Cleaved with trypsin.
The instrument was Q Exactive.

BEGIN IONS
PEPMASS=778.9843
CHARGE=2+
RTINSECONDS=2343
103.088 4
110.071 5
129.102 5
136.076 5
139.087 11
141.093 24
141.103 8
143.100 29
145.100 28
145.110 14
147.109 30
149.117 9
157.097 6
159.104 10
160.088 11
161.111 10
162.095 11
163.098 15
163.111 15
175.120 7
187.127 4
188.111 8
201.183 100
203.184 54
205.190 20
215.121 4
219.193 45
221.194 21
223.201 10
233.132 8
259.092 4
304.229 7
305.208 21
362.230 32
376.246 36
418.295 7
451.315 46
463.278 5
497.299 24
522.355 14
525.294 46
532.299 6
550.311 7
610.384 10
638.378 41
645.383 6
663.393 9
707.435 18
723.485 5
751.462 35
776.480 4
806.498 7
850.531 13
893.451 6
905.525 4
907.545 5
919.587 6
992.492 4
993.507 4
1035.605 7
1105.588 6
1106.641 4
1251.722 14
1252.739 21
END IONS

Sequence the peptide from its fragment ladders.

The precursor at m/z 778.9843 with charge 2+ has a neutral mass of 1555.954 Da.

For the y series, read from the C-terminus and start from water plus a proton (19.018):
y1 451.315: +432.297 = K(+304.21)
y2 522.355: +71.040 = A
y4 707.435: +185.080 = perhaps A + N, or G + Q (order unknown)
y5 806.498: +99.063 = V
y6 919.587: +113.089 = L/I
From the final y ion to the whole peptide (MH+): 637.37 = residues left unassigned

We read the b series from the N-terminus, starting from a proton (1.007):
b1 362.230: +361.223 = G with the terminal +304.21
b2 525.294: +163.064 = Y
b3 638.378: +113.084 = L/I
b4 751.462: +113.084 = L/I
b5 850.531: +99.069 = V
b6 907.545: +57.014 = G
b7 1035.605: +128.060 = Q
b8 1106.641: +71.036 = A
Going from the last b ion to the whole peptide (MH+ minus water): 432.31 = K(+304.21)

The peptide that matches is (itraq8)-GYILVGQAK(itraq8), with a calculated mass of 1555.955 Da. The masses do not tell L from I, so that choice is not read from the ladders.

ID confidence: 99%
Peak annotations: 136.076 Y immonium | 305.208 whole tag | 362.230 b1 | 451.315 y1 | 497.299 a2 | 522.355 y2 | 525.294 b2 | 610.384 a3 | 638.378 b3 | 707.435 y4 | 751.462 b4 | 806.498 y5 | 850.531 b5 | 907.545 b6 | 919.587 y6 | 1035.605 b7 | 1106.641 b8